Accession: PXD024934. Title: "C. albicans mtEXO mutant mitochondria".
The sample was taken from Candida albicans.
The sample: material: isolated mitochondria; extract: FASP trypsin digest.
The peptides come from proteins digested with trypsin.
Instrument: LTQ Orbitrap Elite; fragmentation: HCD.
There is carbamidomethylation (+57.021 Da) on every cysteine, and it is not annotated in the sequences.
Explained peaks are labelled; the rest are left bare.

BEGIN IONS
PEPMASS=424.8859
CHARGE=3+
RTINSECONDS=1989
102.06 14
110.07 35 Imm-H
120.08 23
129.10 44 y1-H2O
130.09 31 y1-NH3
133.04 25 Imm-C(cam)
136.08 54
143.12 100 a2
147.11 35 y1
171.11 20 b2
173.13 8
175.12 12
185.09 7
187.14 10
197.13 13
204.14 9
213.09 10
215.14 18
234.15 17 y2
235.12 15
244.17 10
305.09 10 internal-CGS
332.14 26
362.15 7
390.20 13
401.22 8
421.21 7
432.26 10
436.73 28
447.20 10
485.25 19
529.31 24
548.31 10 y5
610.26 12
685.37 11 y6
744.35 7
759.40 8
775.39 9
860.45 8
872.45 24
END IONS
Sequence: GLCGSIHSQVSK
Match probability: 0.90
Modified residues: only the fixed ones; Elemental formula: C52H89N17O18S; Monoisotopic mass: 1271.6292 Da; Explained intensity: 44%; Backbone bonds with an ion: 5 of 11; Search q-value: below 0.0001; Protein match: ATP synthase subunit gamma (ATP3, A0A1D8PRY3); Measured neutral mass: 1271.636 Da; Order not fixed by the main ion series: G1-L2, C3-I6, S8-V10
Probably mixed in: LGIETTEPERK, 3+, precursor 424.90. Ions: 432.26 y3 | 529.31 y4 | 759.40 y6 | 860.45 y7